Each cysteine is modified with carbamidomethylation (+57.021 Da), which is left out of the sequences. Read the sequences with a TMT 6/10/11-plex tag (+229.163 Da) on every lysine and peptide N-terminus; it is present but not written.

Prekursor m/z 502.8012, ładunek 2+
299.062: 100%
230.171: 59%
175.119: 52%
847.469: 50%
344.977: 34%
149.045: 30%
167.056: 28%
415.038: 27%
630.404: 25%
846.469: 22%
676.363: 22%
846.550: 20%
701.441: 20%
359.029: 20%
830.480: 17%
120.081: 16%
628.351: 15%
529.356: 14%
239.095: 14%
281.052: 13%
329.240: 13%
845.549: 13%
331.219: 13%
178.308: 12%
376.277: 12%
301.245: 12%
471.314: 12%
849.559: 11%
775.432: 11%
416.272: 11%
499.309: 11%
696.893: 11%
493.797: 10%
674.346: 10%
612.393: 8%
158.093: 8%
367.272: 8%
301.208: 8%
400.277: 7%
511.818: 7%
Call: VSLTAER
ID confidence: 99%
Other contenders: none
Elemental formula: C40[13C]4H78N11[15N]O14; Share of listed intensity explained: 34%; Cleavages seen: 6 of 6
Fragment ions:
- y1+, 175.119
- y6+, 676.363
- b1+, 329.240
- b2+, 416.272
- b3+, 529.356
- b4+, 630.404
- b5+, 701.441
- b6+, 830.480
- y1-NH3+, 158.093
- b4-H2O+, 612.393
- a1+, 301.245
- prec-H2O++, 493.797
- cleaved tag, 230.171

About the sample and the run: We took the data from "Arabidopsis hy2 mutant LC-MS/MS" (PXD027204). In terms of species, the sample is from Arabidopsis thaliana. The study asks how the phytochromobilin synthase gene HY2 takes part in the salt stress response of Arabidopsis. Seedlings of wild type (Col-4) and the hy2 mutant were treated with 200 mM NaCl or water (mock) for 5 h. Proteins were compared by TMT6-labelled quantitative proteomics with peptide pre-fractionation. Conditions of this sample: strain: Col-4; material: seedlings; genotype: wild type; medium: half-strength Murashige and Skoog, 1% sucrose, agar; fraction: 5. For digestion, trypsin was used. Instrument = Orbitrap Fusion Lumos; fragmentation = HCD.